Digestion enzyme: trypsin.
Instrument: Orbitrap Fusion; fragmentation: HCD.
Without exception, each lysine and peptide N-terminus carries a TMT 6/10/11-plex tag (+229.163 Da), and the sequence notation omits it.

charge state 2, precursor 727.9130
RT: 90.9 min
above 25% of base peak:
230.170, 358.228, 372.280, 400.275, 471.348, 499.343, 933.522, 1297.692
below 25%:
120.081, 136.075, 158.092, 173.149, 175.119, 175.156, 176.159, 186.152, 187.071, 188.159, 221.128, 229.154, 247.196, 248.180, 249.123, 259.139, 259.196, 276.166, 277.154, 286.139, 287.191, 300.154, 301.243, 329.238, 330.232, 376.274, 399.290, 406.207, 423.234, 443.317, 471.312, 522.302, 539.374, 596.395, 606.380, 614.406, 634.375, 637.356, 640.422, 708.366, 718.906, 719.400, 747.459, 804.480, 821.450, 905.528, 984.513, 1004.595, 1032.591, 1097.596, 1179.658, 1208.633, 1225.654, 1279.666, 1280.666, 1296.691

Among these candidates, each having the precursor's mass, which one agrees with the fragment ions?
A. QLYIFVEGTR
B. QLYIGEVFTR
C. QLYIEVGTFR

B (QLYIGEVFTR). b and y ions matched: 11 for A, 16 for B and 11 for C.

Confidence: 0.99
Peak assignments: 120.081 immonium F; 136.075 immonium Y; 158.092 y(1)-17; 175.119 y(1); 230.170 whole tag; 259.139 y(2)-17; 276.166 y(2); 286.139 internal GEV; 300.154 internal IGE; 330.232 a(1); 358.228 b(1); 406.207 y(3)-17; 423.234 y(3); 443.317 a(2); 471.312 b(2); 522.302 y(4); 606.380 a(3); 634.375 b(3); 708.366 y(6); 718.906 precursor-18^2; 719.400 precursor-17^2; 747.459 b(4); 804.480 b(5); 821.450 y(7); 905.528 a(6); 933.522 b(6); 984.513 y(8); 1004.595 a(7); 1032.591 b(7); 1097.596 y(9); 1179.658 b(8)